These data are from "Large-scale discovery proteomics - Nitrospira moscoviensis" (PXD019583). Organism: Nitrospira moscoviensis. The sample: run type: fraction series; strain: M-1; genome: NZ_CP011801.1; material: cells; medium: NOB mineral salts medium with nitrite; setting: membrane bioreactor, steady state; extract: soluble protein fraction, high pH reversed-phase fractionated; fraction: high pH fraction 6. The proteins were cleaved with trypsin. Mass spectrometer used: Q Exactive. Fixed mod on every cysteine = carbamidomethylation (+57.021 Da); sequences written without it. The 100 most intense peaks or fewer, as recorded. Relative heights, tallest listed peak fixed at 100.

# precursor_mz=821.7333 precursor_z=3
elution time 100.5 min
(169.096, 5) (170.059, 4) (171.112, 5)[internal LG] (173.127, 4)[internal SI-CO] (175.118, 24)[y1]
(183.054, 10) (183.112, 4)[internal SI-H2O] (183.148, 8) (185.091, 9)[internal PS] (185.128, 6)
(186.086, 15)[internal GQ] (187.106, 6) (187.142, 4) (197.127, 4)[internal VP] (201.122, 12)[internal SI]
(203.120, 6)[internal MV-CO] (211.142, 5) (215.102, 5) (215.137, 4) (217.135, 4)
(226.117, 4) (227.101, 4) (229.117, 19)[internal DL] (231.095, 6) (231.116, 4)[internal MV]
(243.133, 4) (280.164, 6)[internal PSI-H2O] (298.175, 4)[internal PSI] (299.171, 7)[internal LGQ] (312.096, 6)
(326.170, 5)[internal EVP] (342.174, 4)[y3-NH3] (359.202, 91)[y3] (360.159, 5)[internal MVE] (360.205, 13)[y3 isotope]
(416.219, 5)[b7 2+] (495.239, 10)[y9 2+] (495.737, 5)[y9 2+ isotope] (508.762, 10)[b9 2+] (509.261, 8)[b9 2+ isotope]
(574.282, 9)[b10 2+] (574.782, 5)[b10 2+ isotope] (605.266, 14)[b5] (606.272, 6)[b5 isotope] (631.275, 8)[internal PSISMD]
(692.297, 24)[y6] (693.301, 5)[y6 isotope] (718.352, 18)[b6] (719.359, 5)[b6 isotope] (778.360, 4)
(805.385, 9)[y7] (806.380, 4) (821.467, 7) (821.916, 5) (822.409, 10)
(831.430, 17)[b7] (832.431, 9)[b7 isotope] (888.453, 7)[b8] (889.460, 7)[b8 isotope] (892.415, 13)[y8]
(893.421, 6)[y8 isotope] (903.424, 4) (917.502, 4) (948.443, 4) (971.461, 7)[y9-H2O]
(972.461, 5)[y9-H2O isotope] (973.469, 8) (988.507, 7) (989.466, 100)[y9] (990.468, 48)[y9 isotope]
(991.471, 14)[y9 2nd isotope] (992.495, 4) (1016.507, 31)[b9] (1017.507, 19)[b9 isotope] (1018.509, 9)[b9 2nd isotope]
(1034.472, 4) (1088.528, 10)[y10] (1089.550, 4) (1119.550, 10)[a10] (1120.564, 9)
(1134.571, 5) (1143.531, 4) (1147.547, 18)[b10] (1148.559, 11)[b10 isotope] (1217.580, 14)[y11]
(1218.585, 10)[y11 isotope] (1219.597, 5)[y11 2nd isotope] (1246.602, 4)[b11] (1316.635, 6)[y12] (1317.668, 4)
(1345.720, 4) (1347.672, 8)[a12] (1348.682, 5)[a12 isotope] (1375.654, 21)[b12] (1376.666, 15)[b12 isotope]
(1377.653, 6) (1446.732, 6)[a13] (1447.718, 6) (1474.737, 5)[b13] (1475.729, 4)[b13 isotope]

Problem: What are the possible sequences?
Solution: {"GRFEDLLGQMVEVPSISMDPSR": "99%"}

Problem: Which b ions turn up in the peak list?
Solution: b5, b6, b7, b8, b9, b10, b11, b12 and b13.

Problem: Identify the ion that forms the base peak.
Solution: At m/z 989.466: y9, corresponding to the last 9 residues (PSISMDPSR), charge 1+.